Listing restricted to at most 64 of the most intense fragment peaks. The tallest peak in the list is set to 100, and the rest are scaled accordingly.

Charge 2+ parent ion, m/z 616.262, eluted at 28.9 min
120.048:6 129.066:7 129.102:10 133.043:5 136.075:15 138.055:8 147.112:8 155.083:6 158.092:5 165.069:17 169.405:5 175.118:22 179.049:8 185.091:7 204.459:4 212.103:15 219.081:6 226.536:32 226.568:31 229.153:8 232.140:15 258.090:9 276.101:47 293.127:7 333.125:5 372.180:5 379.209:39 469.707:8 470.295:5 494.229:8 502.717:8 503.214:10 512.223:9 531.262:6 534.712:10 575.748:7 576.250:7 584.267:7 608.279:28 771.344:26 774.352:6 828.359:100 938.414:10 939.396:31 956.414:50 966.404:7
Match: GAM(ox)QGYNDFGR
Assignment confidence: very high, 99%
Other possibilities: none close
Modifications: oxidation on M3 | Molecular formula: C51H74N16O18S | Monoisotopic mass: 1230.5088 Da | Intensity explained: 64% | Cleavages seen: 9 of 10 | Protein match: YbhB/YbcL family Raf kinase inhibitor-like protein (CBS1_00325, A0ABX5QPM0) | Position in protein: 84-94 | Species: Fervidobacterium changbaicum | Stretches of unproven order: G1-A2
Annotation:
  175.118 y1 +R
  232.140 y2 +G
  379.209 y3 +F
  494.229 y4 +D
  608.279 y5 +N
  771.344 y6 +Y
  828.359 y7 +G
  956.414 y8 +Q
  129.066 b2 +GA
  276.101 b3 +M(ox)
  158.092 y1-NH3
  938.414 y8-H2O
  939.396 y8-NH3
  469.707 y8-H2O^2
  212.103 b3-CH4SO
  258.090 b3-H2O
  219.081 internal AM(ox)
  136.075 Imm-Y

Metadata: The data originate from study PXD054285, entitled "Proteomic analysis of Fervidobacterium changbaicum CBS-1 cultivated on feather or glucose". Origin (species): Fervidobacterium changbaicum. Recorded for this sample: strain: CBS-1; genome: CP026721. Protein cleavage by trypsin. For these measurements the instrument was Orbitrap Exploris 480.